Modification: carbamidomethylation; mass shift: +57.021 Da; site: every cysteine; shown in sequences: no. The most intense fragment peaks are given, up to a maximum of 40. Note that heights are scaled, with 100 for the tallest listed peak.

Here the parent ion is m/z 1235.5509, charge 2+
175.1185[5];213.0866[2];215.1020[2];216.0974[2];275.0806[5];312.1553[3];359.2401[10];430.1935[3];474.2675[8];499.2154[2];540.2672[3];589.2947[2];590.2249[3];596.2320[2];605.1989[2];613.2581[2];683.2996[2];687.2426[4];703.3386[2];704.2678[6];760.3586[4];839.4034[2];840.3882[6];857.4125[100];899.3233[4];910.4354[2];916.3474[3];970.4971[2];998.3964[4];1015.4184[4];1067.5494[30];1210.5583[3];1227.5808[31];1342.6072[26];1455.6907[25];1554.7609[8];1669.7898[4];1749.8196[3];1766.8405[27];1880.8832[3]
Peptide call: VDTNCNPDVIDCPIPGNDDAIR - 99%
PTMs: only the fixed ones; Formula: C100H160N30O39S2; Precursor mass error: -1.1 ppm; Intensity explained: 96%; Cleavages seen: 18 of 21; Residues the ladder does not order: V1-D2, T3-N4, A20-I21
Assignments: 857.4125 is y8, 1227.5808 is y11, 1067.5494 is y10, 1766.8405 is y16, 1342.6072 is y12, 1455.6907 is y13, 359.2401 is y3, 474.2675 is y4, 1554.7609 is y14, 704.2678 is b6, 840.3882 is y8-17, 175.1185 is y1, 275.0806 is NC internal, 1015.4184 is b9, 687.2426 is b6-17, 899.3233 is b8-17, 760.3586 is y7, 998.3964 is b9-17, 1669.7898 is y15, 916.3474 is b8, 1880.8832 is y17, 312.1553 is PDV internal, 1210.5583 is y11-17, 590.2249 is b5, 540.2672 is PDVID internal, 430.1935 is b4, 589.2947 is y5, 216.0974 is TN internal, 839.4034 is y8-18, 213.0866 is PD internal, 970.4971 is y9, 215.1020 is b2, 703.3386 is y6

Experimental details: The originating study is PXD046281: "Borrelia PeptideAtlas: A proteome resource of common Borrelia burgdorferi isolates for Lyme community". The sample was prepared from Borreliella burgdorferi. Experimental condition: run type: fraction series; strain: B31-5A4; extract: total proteome, high pH reversed-phase fractionation; fraction: fraction 7.